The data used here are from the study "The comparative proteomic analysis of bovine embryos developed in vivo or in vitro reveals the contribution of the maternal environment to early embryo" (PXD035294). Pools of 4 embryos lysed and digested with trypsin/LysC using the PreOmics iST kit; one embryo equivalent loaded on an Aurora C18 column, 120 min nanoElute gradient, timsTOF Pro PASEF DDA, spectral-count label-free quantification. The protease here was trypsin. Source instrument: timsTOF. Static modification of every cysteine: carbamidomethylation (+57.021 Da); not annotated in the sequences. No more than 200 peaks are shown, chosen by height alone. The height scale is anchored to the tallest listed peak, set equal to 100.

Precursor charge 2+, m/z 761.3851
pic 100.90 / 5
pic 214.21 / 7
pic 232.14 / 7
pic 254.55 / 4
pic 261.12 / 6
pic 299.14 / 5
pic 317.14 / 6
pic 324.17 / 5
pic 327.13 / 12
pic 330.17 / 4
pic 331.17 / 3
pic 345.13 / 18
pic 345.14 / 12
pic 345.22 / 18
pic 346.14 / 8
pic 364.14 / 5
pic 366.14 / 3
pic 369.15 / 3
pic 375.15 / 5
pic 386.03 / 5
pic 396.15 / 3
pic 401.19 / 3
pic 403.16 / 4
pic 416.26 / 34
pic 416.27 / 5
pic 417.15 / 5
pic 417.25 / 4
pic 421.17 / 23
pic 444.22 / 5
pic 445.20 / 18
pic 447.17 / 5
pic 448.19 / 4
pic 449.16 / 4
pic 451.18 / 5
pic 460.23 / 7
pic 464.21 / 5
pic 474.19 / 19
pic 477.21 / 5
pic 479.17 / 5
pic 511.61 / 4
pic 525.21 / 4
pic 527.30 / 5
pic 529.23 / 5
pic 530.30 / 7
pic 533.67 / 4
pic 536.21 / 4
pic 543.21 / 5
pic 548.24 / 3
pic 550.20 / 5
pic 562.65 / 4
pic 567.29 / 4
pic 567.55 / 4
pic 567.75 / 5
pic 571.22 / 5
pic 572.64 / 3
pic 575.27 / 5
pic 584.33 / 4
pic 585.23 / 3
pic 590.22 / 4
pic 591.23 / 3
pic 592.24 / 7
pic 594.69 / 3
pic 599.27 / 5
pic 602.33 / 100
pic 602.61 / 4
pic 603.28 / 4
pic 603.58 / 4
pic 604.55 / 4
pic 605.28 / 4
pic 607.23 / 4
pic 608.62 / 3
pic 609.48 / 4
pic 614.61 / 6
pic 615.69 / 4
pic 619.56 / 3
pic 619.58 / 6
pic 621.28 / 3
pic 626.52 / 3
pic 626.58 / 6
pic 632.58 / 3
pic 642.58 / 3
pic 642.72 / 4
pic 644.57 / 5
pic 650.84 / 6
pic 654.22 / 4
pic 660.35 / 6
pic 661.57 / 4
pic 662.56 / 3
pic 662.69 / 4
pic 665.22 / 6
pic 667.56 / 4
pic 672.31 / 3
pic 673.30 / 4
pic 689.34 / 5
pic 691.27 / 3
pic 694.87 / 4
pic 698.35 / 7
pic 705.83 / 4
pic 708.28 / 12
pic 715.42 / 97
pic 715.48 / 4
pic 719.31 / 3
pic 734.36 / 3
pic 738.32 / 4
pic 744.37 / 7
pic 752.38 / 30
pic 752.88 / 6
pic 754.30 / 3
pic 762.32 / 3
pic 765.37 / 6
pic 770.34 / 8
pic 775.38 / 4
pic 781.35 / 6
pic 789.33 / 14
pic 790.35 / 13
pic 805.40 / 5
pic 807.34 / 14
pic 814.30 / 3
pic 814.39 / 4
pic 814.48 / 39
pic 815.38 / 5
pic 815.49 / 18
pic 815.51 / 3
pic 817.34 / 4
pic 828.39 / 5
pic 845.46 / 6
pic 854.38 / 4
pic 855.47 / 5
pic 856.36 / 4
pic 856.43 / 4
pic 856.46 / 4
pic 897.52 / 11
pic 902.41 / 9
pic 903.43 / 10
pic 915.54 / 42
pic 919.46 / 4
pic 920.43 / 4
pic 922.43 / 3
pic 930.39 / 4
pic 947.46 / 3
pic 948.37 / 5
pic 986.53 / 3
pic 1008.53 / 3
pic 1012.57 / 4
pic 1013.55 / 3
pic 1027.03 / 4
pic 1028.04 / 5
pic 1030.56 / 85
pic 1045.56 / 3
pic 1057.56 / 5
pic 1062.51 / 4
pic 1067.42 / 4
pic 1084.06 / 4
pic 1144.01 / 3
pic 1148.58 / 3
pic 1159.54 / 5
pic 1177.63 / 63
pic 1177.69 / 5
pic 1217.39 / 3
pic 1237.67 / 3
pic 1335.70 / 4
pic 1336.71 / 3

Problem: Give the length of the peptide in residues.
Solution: Residue count: 14.

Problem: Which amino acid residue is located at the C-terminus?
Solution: It is arginine (R).

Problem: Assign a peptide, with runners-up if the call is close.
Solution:
- DAGTFDTVLWAIGR 99%

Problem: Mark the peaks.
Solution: y2 at 232.14 | y3 at 345.22 | y4 at 416.26 | y5 at 602.33 | y6 at 715.42 | y7 at 814.48 | y8 at 915.54 | y9 at 1030.56 | y10 at 1177.63 | y12 at 1335.70 | b4 at 345.14 | b6 at 607.23 | b7 at 708.28 | b8 at 807.34 | b9 at 920.43 | y8-H2O at 897.52 | y9-H2O at 1012.57 | y13-H2O++ at 694.87 | b4-H2O at 327.13 | b5-H2O at 474.19 | b8-H2O at 789.33 | b9-H2O at 902.41 | b11-H2O at 1159.54 | a4 at 317.14 | precursor-H2O++ at 752.38 | TFD-H2O internal at 346.14 | TFD internal at 364.14 | GTFD internal at 421.17 | precursor-H2O++ 13C at 752.88 | y7 13C at 815.49 | y12 13C at 1336.71

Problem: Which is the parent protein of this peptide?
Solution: Thioredoxin reductase 2, mitochondrial (TXNRD2, Q9N2I8), residues 292 to 305.

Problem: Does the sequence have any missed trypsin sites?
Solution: The peptide contains none.

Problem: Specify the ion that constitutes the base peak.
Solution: For m/z 602.33, the assignment is y5: the last 5 residues (WAIGR), charge 1+.

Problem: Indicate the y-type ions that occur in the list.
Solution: y2, y3, y4, y5, y6, y7, y8, y9, y10 and y12.